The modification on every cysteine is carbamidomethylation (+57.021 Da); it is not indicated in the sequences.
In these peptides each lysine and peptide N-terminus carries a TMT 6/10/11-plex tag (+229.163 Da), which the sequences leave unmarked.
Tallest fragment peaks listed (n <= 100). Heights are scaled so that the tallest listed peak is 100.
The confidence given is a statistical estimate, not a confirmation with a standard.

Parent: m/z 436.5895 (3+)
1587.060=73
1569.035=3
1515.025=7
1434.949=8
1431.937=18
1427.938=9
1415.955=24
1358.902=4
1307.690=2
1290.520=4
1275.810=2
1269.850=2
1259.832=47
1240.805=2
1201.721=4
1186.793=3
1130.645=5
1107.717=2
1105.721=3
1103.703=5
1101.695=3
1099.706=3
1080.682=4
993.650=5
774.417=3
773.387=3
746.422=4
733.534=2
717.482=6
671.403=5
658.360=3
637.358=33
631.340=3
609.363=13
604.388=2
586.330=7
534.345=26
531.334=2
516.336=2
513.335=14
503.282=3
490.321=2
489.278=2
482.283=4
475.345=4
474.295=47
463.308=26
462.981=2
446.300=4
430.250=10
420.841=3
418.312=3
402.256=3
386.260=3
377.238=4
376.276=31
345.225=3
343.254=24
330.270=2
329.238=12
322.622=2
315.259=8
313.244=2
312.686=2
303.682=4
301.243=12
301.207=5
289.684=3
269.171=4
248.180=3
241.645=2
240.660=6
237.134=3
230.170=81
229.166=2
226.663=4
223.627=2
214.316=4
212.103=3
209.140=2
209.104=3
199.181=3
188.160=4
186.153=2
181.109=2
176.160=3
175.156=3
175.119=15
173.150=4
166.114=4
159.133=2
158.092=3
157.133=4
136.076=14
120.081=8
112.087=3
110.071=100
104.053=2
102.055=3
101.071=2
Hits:
1. IMYHASK, 98%
Mass error: -0.5 ppm; Matched intensity: 47%; Cleavages seen: 6 of 6; Protein's organism: Homo sapiens; Precursor neutral mass: 1306.747 Da; Order not fixed by the main ion series: none
Peak assignments: immonium H at 110.07; cleaved tag at 230.17; b2 at 474.30; b3 at 637.36; y1 at 376.28; y2 at 463.31; y3 at 534.35; b1 at 343.25; immonium Y at 136.08; a3 at 609.36; a1 at 315.26; y4 at 671.40; a4 at 746.42; a2 at 446.30; b4 at 774.42; y3-H2O at 516.34; immonium M at 104.05

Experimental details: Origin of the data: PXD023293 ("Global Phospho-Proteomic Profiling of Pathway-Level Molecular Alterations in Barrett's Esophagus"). The sample analysed here came from Homo sapiens. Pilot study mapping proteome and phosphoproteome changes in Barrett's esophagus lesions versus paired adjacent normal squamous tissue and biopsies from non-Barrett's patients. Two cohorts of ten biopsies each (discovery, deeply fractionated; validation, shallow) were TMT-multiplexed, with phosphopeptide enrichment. The sample: material: esophageal biopsy; multiplexed: Barrett's esophagus, paired adjacent normal and non-Barrett's control biopsies. Enzymatic digestion was performed using trypsin. Spectra were acquired on Q Exactive HF-X. These are deconvoluted peaks, so an ion of higher charge, the precursor included, can appear at its 1+ m/z.